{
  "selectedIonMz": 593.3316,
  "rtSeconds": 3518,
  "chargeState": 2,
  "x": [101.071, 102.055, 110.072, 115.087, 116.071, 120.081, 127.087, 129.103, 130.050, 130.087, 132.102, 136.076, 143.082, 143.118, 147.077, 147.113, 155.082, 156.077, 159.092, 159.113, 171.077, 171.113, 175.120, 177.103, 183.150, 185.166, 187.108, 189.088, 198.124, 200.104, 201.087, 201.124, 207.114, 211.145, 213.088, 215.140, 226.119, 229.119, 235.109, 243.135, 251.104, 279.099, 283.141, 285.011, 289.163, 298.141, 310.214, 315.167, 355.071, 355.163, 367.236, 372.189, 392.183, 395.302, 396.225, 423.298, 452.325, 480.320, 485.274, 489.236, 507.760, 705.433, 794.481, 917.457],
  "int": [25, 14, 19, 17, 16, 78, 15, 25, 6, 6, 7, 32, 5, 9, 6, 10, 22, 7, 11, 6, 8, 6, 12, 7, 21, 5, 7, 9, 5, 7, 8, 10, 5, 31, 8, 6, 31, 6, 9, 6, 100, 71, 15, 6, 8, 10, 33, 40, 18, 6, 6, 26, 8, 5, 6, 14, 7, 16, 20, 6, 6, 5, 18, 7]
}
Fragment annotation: 315.167 y3 | 372.189 y4 | 485.274 y5 | 794.481 y8 | 279.099 b2 | 392.183 b3 | 489.236 b4 | 200.104 y2-H2O | 201.087 y2-NH3 | 298.141 y3-NH3 | 355.163 y4-NH3 | 251.104 a2 | 283.141 internal-GPQ | 310.214 internal-PLV | 367.236 internal-VLGP | 396.225 internal-LGPQ | 423.298 internal-LPLV | 480.320 internal-PLVLG | 101.071 Imm-Q | 136.076 Imm-Y
Best candidate: DYLPLVLGPQA
Probability correct: 0.99
Modifications: none; Precursor mass error: +3.8 ppm; Cleavages seen: 6 of 10; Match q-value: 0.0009; Neutral mass: 1184.649 Da; Peptide ends: one end was not made by the enzyme; Stretches of unproven order: D1-Y2, L5-V6, P9-A11

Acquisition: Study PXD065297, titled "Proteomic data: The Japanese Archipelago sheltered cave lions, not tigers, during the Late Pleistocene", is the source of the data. Conditions of this sample: organism: Panthera tigris; material: bone; setting: modern museum specimen; extract: ammonium bicarbonate extraction, trypsin digestion. Proteins were digested with trypsin. Instrument: Orbitrap Exploris 480; fragmentation: HCD.